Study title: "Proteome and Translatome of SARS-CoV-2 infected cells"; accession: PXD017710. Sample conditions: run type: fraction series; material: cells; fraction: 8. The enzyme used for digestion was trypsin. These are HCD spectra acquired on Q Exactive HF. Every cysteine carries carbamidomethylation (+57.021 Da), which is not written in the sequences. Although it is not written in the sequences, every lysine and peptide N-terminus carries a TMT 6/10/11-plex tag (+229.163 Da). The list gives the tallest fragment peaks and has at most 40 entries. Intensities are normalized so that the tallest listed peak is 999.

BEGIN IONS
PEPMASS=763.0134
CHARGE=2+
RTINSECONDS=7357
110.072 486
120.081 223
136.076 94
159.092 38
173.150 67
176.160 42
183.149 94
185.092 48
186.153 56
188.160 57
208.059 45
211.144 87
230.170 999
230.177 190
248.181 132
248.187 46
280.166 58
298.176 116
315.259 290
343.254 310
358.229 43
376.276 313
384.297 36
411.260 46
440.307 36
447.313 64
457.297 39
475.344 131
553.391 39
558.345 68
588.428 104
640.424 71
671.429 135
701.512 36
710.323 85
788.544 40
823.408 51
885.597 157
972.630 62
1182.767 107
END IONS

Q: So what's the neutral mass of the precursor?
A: 1524.012 Da [(m/z − 1.00728) × 2].

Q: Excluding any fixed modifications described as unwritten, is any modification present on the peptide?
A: None to report.

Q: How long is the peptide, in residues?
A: Residue count: 10.

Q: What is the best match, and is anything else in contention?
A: LPLSPSLLVK (secure)

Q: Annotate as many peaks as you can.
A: cleaved tag (230.170), y1 (376.276), b1 (343.254), a1 (315.259), y6 (885.597), y2 (475.344), internal-PLS (298.176), y9 (1182.767), y3 (588.428), b4 (640.424), y7 (972.630), internal-PLS-H2O (280.166), internal-PSLL (411.260), y5 (788.544), b3 (553.391), y4 (701.512), b2 (440.307)